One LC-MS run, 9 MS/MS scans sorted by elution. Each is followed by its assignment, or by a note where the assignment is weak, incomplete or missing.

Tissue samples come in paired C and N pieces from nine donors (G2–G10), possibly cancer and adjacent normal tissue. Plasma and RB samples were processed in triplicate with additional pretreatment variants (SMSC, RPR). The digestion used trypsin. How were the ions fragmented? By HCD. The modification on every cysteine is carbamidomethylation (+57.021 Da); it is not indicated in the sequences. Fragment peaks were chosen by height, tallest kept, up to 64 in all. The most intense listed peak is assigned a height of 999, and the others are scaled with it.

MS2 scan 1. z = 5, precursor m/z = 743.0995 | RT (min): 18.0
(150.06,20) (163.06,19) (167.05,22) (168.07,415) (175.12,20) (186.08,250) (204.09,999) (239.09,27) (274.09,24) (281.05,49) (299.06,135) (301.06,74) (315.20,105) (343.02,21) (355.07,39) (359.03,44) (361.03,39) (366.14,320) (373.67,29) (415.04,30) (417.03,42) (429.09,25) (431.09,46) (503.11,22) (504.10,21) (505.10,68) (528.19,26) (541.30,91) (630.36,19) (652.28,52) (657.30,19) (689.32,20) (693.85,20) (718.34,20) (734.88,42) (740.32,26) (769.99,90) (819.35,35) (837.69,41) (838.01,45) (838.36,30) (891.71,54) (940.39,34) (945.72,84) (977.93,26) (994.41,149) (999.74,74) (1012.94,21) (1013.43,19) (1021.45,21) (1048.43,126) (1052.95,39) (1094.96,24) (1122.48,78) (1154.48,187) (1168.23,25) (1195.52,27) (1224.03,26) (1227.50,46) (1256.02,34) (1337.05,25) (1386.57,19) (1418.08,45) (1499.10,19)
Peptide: unassigned

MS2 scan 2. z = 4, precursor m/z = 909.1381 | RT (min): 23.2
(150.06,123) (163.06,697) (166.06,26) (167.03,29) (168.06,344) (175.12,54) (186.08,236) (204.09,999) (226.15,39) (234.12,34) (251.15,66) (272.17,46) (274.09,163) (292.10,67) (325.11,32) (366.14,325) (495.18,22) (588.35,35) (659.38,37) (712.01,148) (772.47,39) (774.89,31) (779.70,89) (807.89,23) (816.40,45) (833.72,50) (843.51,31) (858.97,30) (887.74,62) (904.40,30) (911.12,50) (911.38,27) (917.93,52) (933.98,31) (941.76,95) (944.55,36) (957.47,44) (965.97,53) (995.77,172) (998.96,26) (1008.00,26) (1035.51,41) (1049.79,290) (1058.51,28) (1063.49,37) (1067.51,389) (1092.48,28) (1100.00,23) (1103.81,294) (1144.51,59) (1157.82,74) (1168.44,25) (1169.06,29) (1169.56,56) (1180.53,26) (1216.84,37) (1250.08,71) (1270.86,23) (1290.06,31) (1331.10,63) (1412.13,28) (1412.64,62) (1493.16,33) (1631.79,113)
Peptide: IHM[+15.9949]DCSNLTALATSKPR carrying about 1703 Da of N-glycan of unsettled composition, probability 0.90
Ion assignments: y1 = 175.12, y2 = 272.17, y5 = 588.35, y6 = 659.38, y7 = 772.47, y8 = 843.51, y9 = 944.55, b2 = 251.15, HexNAc-2H2O oxonium = 168.06, HexNAc-H2O oxonium = 186.08, HexNAc oxonium = 204.09, HexHexNAc oxonium = 366.14, Y1+++ = 712.01, Y2+++ = 779.70, Y3+++ = 833.72, Y4+++ = 887.74, Y5+++ = 941.76, Y0++ = 965.97, Y1++ = 1067.51, Y2++ = 1169.06, Y3++ = 1250.08, Y4++ = 1331.10, Y5++ = 1412.13, KP internal = 226.15, Y2++ M+1 = 1169.56, Y5++ M+1 = 1412.64

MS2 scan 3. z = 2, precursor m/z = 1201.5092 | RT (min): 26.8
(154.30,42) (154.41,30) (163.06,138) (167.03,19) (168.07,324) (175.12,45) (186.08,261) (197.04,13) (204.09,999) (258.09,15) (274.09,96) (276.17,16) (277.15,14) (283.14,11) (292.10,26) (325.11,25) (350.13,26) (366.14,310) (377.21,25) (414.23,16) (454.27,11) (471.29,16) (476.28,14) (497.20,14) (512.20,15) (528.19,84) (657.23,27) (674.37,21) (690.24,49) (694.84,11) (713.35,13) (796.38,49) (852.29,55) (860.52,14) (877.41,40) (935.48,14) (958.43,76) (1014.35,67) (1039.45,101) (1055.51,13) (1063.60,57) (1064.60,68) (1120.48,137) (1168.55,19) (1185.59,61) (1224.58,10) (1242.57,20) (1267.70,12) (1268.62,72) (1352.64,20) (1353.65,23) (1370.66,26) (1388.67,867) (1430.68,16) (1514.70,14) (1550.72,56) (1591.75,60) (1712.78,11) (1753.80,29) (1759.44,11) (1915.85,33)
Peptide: GEYFVNVTTR plus an N-glycan near 1216 Da; its composition is open, probability 0.90
Ion assignments: y1 = 175.12, y2 = 276.17, y3 = 377.21, y4 = 476.28, b3 = 350.13, b4 = 497.20, HexNAc-2H2O oxonium = 168.07, HexNAc-H2O oxonium = 186.08, HexNAc oxonium = 204.09, HexHexNAc oxonium = 366.14, Hex2HexNAc oxonium = 528.19, Y1++ = 694.84, Y2++ = 796.38, Y3++ = 877.41, Y4++ = 958.43, Y5++ = 1039.45, Y0 = 1185.59, Y1 = 1388.67, Y2 = 1591.75, Y3 = 1753.80, Y4 = 1915.85, VNVT internal = 414.23

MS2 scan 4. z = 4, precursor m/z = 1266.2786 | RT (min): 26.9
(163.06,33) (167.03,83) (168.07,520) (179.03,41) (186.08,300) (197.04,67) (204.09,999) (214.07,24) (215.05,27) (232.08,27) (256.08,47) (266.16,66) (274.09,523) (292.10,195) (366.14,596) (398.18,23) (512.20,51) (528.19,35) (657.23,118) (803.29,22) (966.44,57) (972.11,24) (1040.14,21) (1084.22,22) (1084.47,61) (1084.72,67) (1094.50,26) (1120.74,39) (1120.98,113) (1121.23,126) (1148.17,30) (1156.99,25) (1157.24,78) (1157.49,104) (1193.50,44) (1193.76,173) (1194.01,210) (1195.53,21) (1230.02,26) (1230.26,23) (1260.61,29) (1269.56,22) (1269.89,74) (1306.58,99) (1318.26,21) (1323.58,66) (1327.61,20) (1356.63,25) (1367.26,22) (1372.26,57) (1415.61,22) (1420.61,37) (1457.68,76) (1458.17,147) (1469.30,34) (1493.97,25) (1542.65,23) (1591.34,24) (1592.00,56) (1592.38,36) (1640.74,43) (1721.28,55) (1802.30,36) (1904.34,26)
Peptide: none found

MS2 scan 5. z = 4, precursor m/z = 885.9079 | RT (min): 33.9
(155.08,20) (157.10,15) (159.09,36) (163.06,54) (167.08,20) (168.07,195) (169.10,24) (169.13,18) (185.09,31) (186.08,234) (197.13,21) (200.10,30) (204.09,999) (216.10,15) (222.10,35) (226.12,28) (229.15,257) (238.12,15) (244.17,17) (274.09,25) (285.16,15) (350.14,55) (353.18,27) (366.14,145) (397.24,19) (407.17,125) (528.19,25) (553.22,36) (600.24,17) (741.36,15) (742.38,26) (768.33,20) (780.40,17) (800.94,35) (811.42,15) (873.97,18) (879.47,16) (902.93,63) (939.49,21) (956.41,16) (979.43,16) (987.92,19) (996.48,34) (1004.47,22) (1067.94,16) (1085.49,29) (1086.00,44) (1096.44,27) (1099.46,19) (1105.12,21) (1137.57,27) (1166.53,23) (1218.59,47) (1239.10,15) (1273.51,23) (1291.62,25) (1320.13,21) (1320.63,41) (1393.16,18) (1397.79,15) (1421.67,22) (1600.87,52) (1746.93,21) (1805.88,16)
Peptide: unassigned

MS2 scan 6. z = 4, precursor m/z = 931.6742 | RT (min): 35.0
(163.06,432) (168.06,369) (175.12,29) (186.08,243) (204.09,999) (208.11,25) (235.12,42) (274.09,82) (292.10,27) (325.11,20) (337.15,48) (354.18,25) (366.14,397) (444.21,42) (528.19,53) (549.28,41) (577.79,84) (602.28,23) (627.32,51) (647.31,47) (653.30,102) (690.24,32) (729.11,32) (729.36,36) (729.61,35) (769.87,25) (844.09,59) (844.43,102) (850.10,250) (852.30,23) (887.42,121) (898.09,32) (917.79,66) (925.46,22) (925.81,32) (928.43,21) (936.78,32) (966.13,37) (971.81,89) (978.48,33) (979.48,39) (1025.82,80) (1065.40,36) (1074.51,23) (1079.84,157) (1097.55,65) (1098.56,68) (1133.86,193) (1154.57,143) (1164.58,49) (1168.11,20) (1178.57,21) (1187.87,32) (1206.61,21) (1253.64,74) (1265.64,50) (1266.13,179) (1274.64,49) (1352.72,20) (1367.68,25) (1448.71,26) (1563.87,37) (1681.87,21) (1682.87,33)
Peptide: QPQPNVSELVVGPLPHPSYMR carrying about 1378 Da of N-glycan of unsettled composition, probability 0.90
Ion assignments: y1 = 175.12, y5 = 653.30, y7 = 887.42, y7++ = 444.21, y9 = 1097.55, y9++ = 549.28, y10 = 1154.57, y10++ = 577.79, y11 = 1253.64, y11++ = 627.32, y12 = 1352.72, y15 = 1681.87, b3 = 354.18, b2-H2O = 208.11, b3-NH3 = 337.15, b6-NH3 = 647.31, HexNAc-2H2O oxonium = 168.06, HexNAc-H2O oxonium = 186.08, HexNAc oxonium = 204.09, HexHexNAc oxonium = 366.14, Hex2HexNAc oxonium = 528.19, Y3++++ = 729.11, Y1+++ = 850.10, Y2+++ = 917.79, Y3+++ = 971.81, Y4+++ = 1025.82, Y5+++ = 1079.84, Y1++ = 1274.64, PH internal = 235.12, Y3++++ M+1 = 729.36, Y3++++ M+2 = 729.61, y9 M+1 = 1098.56, y15 M+1 = 1682.87

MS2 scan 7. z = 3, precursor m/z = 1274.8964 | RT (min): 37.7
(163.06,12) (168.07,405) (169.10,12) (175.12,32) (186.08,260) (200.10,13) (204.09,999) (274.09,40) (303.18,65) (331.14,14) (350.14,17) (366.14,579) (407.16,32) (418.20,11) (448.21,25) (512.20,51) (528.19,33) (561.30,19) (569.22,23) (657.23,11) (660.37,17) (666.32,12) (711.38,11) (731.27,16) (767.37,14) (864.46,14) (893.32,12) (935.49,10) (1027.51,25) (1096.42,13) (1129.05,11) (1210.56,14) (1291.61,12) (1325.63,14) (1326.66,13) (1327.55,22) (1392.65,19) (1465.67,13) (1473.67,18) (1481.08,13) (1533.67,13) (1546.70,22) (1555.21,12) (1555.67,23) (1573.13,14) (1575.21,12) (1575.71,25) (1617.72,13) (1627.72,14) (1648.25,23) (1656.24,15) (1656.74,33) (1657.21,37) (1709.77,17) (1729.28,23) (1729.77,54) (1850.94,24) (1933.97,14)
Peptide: GLCVLSVGAN[+1971.7189]LTTFDGAR, probability 0.90
Explained intensity: 76%; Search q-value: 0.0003
Ion assignments: y1 = 175.12, y3 = 303.18, y4 = 418.20, y6 = 666.32, y7 = 767.37, b3 = 331.14, HexNAc-2H2O oxonium = 168.07, HexNAc-H2O oxonium = 186.08, HexNAc oxonium = 204.09, HexHexNAc oxonium = 366.14, HexHexNAcFuc oxonium = 512.20, Hex2HexNAc oxonium = 528.19, Y1++ = 1027.51, Y2++ = 1129.05, Y0 = 1850.94

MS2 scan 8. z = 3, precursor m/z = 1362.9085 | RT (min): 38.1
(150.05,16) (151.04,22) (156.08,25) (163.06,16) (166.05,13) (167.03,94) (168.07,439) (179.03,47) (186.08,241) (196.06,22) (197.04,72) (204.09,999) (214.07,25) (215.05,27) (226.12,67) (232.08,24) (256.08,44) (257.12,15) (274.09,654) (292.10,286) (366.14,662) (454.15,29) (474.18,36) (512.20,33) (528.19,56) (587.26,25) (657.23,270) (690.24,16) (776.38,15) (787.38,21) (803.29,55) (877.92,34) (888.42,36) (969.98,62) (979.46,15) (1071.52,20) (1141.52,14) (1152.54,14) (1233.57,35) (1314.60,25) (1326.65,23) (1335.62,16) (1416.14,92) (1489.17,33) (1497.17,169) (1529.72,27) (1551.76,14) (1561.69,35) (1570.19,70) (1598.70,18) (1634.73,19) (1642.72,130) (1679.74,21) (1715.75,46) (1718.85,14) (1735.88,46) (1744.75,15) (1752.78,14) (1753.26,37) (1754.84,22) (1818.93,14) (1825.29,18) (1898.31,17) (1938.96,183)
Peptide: ALPQPQN[+2350.8304]VTSLLGCTH, probability 0.90
Explained intensity: 75%; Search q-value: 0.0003
Ion assignments: y1 = 156.08, y2 = 257.12, y4 = 474.18, y5 = 587.26, y7 = 787.38, y8 = 888.42, y12 = 1326.65, y14 = 1551.76, y14++ = 776.38, HexNAc-2H2O oxonium = 168.07, HexNAc-H2O oxonium = 186.08, HexNAc oxonium = 204.09, NeuAc-H2O oxonium = 274.09, NeuAc oxonium = 292.10, HexHexNAc oxonium = 366.14, HexHexNAcFuc oxonium = 512.20, Hex2HexNAc oxonium = 528.19, HexHexNAcNeuAc oxonium = 657.23, Y1++ = 969.98, Y2++ = 1071.52, Y3++ = 1152.54, Y4++ = 1233.57, Y5++ = 1314.60, Y0 = 1735.88, Y1 = 1938.96, PQ internal = 226.12

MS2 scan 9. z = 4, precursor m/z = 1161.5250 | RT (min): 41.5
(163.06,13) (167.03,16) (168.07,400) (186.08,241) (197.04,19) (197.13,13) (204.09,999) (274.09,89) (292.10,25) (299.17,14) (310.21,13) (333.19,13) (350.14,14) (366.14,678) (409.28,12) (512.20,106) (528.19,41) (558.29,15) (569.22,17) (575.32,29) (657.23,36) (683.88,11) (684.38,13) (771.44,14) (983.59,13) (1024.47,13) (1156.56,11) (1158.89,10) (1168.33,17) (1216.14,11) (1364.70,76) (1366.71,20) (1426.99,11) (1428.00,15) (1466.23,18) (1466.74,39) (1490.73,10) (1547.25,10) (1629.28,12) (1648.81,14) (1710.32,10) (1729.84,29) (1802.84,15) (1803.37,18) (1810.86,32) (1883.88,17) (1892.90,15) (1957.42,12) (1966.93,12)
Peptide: QIGLYPVLVIDSSGYVNPNYTGR with an N-glycan of about 2118 Da, composition not settled, probability 0.90
Ion assignments: y3 = 333.19, b3 = 299.17, b5 = 575.32, b7 = 771.44, b9 = 983.59, b5-NH3 = 558.29, HexNAc-2H2O oxonium = 168.07, HexNAc-H2O oxonium = 186.08, HexNAc oxonium = 204.09, HexHexNAc oxonium = 366.14, HexHexNAcFuc oxonium = 512.20, Hex2HexNAc oxonium = 528.19, Y1++ = 1364.70, Y2++ = 1466.23, Y3++ = 1547.25, PV internal = 197.13, PVL internal = 310.21, PVLV internal = 409.28, Y2++ M+1 = 1466.74